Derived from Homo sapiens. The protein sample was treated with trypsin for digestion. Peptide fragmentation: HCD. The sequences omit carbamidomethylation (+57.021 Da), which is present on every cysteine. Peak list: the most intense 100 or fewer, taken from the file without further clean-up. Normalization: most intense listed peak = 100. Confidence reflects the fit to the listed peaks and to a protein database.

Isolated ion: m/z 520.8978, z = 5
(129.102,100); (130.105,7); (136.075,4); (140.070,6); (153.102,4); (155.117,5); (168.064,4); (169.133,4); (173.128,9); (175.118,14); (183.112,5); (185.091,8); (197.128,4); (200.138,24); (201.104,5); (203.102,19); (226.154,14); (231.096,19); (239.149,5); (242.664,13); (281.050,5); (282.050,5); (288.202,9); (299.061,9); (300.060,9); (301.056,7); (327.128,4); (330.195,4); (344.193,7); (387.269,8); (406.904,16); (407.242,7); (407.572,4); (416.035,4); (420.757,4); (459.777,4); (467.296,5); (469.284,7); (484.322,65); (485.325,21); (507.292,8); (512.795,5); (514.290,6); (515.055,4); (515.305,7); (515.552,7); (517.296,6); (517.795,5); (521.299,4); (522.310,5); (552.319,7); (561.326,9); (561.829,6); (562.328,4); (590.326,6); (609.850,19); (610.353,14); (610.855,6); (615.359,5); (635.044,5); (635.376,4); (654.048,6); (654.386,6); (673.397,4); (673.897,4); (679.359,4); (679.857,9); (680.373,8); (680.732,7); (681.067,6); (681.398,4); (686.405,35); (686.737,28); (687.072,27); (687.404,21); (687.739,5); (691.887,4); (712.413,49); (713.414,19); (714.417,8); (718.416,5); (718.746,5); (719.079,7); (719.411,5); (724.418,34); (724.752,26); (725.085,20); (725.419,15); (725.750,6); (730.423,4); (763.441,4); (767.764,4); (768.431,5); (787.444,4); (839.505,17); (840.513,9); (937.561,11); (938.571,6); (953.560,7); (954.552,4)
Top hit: AKTENPGSIRISKPPSPKPMPVIR
Confidence: confident
Not ruled out: none close
Modifications: none | Mass error: -4.1 ppm | Explained intensity: 64% | Source protein: Tuftelin (TUFT1, Q9NNX1) | Measured neutral mass: 2599.453 Da | Order not shown by the fragments: A1-K2, T3-E4, S8-S12
Fragment matches: 169.13 internal PV-CO, 175.12 y(1)+, 183.11 b(2)-NH3+, 185.09 internal PS, 197.13 internal PV, 200.14 b(2)+, 203.10 internal TE-CO, 226.15 internal KP, 231.10 internal TE, 242.66 y(4)++, 288.20 y(2)+, 387.27 y(3)+, 406.90 y(11)+++, 407.24 y(11)+++ iso1, 407.57 y(11)+++ iso2, 420.76 y(7)++, 467.30 y(4)-NH3+, 469.28 y(8)++, 484.32 y(4)+, 485.33 y(4)+ iso1, 507.29 internal PPSPK, 512.80 y(9)++, 517.30 p-H2O^5, 552.32 y(10)-H2O++, 561.33 y(10)++, 561.83 y(10)++ iso1, 562.33 y(10)++ iso2, 609.85 y(11)++, 610.35 y(11)++ iso1, 610.86 y(11)++ iso2, 615.36 y(5)+, 635.04 y(17)+++, 635.38 y(17)+++ iso1, 654.05 y(18)+++, 654.39 y(18)+++ iso1, 673.90 y(12)++, 686.41 y(19)+++, 686.74 y(19)+++ iso1, 687.07 y(19)+++ iso2, 687.40 y(19)+++ iso3, 691.89 b(13)++, 712.41 y(6)+, 713.41 y(6)+ iso1, 714.42 y(6)+ iso2, 724.42 y(20)+++, 724.75 y(20)+++ iso1, 725.09 y(20)+++ iso2, 725.42 y(20)+++ iso3, 937.56 y(8)+, 938.57 y(8)+ iso1